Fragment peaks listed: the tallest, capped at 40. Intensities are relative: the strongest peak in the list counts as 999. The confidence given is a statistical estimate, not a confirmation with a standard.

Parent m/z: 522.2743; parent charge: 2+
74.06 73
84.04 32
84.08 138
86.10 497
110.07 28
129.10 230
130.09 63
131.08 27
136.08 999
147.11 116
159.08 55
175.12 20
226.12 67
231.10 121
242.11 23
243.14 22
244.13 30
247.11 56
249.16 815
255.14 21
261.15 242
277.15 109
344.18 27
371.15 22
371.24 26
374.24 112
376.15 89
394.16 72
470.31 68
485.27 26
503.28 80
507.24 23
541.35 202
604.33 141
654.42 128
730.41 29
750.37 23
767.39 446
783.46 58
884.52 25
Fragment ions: 136.08 immonium Y, 249.16 a2, 86.10 immonium L/I, 767.39 y6, 261.15 y2, 129.10 y1-H2O, 604.33 y5, 84.08 immonium K-NH3, 231.10 int(TE), 147.11 y1, 374.24 y3, 277.15 b2, 376.15 int(YTE-H2O), 503.28 y4, 74.06 immonium T, 394.16 int(YTE), 130.09 y1-NH3, 84.04 immonium E-H2O, 244.13 y2-NH3, 344.18 int(TEL), 485.27 y4-H2O, 507.24 int(IYTE), 750.37 y6-NH3, 243.14 y4-H2O^2+
Peptide call: YIYTELNK
Confidence: very high, 99%
PTMs: none
Monoisotopic mass: 1042.5335 Da
Intensity explained: 84%
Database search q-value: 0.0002
From protein: DNA topoisomerase 2 (TOP2, P06786)
Taxon: Saccharomyces cerevisiae
Measured neutral mass: 1042.534 Da

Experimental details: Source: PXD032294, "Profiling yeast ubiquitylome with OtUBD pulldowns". Sample organism: Saccharomyces cerevisiae. Sample details: material: whole cell lysate, affinity pulldown eluate; medium: YPD; time: mid-exponential phase. Proteolytic enzyme: trypsin. Instrument used: Q Exactive.